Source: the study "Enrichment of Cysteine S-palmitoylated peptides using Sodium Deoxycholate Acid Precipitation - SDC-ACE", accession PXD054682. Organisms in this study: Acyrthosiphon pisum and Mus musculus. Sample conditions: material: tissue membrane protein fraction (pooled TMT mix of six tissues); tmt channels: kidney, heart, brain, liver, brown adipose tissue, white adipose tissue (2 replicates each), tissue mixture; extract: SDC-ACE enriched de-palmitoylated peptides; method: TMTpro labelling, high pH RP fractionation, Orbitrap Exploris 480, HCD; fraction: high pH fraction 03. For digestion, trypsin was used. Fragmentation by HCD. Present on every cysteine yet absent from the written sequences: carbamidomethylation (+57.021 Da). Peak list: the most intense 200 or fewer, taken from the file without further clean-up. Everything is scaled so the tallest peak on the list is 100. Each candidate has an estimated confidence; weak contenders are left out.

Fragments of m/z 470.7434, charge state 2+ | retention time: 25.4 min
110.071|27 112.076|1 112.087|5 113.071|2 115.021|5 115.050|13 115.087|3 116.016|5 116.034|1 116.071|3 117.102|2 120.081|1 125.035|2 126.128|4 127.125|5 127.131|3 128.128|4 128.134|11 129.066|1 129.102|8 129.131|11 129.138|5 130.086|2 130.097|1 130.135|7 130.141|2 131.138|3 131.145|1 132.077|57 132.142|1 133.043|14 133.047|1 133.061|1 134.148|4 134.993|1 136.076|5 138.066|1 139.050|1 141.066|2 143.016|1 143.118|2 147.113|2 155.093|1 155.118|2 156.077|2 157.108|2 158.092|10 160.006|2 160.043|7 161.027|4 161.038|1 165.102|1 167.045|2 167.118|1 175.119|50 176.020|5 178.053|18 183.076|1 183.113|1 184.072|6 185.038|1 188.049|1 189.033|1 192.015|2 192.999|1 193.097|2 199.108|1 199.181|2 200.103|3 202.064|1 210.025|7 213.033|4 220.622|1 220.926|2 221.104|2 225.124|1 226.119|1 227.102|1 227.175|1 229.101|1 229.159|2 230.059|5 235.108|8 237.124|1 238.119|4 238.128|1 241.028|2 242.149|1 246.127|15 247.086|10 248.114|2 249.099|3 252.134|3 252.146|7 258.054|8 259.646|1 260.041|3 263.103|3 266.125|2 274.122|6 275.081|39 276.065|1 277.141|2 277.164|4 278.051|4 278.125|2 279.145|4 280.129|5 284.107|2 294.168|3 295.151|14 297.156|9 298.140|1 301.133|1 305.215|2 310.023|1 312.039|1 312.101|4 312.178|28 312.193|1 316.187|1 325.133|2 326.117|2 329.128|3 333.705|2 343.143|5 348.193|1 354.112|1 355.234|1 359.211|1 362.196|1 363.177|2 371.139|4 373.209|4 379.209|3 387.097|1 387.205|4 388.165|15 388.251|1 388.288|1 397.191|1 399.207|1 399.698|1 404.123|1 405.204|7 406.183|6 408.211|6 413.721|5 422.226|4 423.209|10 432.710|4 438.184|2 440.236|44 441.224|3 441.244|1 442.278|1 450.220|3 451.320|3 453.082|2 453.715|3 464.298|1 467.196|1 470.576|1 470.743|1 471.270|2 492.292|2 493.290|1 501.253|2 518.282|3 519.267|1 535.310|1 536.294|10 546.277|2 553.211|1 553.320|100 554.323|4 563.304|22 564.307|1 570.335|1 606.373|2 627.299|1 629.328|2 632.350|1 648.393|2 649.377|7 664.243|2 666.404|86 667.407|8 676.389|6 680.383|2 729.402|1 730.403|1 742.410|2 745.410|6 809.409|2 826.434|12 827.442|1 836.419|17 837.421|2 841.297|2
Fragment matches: 110.071 H immonium, 112.087 R-NH3 immonium, 133.043 C(cam) immonium, 157.108 y1-H2O, 158.092 y1-NH3, 175.119 y1, 199.181 internal-LL-CO, 227.175 internal-LL, 238.128 internal-QH-CO, 242.149 internal-LQ, 246.127 internal-CL-CO, 247.086 a2, 258.054 b2-NH3, 266.125 internal-QH, 274.122 internal-CL, 275.081 b2, 277.164 y4++, 294.168 y2-H2O, 295.151 y2-NH3, 312.178 y2, 333.705 y5++, 355.234 internal-LLQ, 371.139 b3-NH3, 379.209 internal-LQH, 387.205 internal-CLL, 388.165 b3, 405.204 y6-NH3++, 413.721 y6++, 422.226 y3-H2O, 423.209 y3-NH3, 440.236 y3, 470.743 precursor++, 492.292 internal-LLQH, 501.253 b4, 535.310 y4-H2O, 536.294 y4-NH3, 553.320 y4, 554.323 y4 isotope, 649.377 y5-NH3, 666.404 y5, 667.407 y5 isotope, 809.409 y6-NH3, 826.434 y6, 827.442 y6 isotope
Top hit: NCLLQHR
Reliability: 99%
Modified residues: only the fixed ones; Molecular formula: C38H65N15O11S; Monoisotopic mass: 939.4709 Da; Matched intensity: 53%; Bond coverage: 6 of 6; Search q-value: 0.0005; Neutral mass: 939.472 Da; Residues whose order the peaks leave open: none